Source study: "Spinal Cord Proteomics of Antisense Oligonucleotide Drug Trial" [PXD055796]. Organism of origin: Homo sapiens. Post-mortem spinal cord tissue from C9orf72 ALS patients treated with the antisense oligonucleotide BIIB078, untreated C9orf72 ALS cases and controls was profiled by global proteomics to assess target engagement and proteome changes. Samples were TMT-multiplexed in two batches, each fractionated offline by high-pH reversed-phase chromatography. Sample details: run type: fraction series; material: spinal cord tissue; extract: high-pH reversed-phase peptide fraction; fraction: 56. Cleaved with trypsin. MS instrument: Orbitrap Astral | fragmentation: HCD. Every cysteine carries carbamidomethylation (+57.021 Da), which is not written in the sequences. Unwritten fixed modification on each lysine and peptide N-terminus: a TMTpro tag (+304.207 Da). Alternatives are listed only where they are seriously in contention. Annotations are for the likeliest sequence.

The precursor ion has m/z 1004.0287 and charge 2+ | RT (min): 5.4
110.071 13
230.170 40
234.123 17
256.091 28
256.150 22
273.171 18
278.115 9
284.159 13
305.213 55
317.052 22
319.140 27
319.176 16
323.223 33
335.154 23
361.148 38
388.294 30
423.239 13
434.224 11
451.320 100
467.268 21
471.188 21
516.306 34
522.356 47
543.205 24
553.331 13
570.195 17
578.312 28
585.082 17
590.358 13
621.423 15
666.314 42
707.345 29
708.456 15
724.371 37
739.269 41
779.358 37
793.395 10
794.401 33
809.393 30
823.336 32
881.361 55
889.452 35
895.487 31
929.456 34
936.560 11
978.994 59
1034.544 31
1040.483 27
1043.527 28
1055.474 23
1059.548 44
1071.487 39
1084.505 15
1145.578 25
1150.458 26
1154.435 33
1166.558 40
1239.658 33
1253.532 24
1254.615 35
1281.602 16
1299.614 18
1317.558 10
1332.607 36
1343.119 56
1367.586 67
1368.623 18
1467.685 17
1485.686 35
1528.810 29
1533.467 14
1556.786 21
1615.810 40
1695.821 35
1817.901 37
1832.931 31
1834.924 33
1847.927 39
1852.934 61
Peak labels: 305.213 (intact tag), 451.320 (y1), 522.356 (y2), 578.312 (b3), 621.423 (y3), 707.345 (b4), 708.456 (y4), 936.560 (y6), 1071.487 (b7), 1166.558 (b8-H2O), 1281.602 (b9-H2O), 1299.614 (b9), 1368.623 (b10-H2O), 1467.685 (b11-H2O), 1485.686 (b11), 1615.810 (y12)
Plausible peptides:
1. SGEESYNLDSVAK 0.99
Formula: C74[13C]14H141N17[15N]4O31
Calculated mass: 2006.0453 Da
Matched intensity: 22%
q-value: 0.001
From protein: N-acyl-aromatic-L-amino acid amidohydrolase (carboxylate-forming) (ACY3, Q96HD9)
Protein positions: 160-172
Protein's organism: Homo sapiens
Observed mass: 2006.043 Da